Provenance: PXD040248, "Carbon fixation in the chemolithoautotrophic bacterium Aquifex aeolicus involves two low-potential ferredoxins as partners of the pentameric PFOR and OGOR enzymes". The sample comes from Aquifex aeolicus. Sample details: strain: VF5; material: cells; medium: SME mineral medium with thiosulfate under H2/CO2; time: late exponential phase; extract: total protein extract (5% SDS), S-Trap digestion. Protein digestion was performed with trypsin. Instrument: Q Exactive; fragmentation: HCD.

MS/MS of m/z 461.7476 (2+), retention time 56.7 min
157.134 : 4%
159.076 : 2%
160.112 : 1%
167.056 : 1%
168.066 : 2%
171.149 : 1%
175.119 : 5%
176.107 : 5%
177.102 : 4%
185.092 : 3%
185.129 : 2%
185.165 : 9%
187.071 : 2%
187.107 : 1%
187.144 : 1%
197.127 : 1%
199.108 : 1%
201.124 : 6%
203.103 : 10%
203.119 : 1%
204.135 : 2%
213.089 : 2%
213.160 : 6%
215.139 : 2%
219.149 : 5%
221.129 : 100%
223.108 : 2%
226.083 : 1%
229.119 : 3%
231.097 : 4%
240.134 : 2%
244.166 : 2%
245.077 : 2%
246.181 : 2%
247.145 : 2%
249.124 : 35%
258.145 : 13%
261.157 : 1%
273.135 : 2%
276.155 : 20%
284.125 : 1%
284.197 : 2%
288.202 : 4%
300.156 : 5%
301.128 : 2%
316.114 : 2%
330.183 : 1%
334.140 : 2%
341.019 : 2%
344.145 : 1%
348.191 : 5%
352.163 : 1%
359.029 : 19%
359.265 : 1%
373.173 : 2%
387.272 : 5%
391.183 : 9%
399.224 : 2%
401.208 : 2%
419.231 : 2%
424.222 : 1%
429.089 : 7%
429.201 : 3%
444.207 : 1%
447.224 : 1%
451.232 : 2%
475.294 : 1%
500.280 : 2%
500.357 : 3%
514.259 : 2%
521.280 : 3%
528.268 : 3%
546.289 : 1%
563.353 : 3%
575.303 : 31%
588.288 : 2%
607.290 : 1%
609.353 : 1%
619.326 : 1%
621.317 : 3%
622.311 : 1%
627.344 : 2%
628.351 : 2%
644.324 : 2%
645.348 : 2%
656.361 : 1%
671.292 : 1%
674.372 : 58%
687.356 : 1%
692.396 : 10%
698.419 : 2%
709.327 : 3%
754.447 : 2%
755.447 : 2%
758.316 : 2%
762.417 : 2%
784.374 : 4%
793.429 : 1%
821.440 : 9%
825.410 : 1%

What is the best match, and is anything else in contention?
TFVLADEK
Match probability: 99%

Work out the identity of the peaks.
a2 = 221.129, y6 = 674.372, b2 = 249.124, y5 = 575.303, y2 = 276.155, y2-H2O = 258.145, internal VL-CO = 185.165, y3 = 391.183, y7 = 821.440, internal VL = 213.160, b3 = 348.191, internal LAD = 300.156, internal FV-CO = 219.149, internal LA-CO = 157.134, internal LADE = 429.201, internal VLAD = 399.224, internal AD = 187.071, internal FV = 247.145, internal ADE = 316.114, internal AD-CO = 159.076, internal LA = 185.129, y3-H2O = 373.173, internal DE = 245.077, internal VLA = 284.197, y6-H2O = 656.361, y4-H2O = 444.207, b3-H2O = 330.183

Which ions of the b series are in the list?
b2 and b3.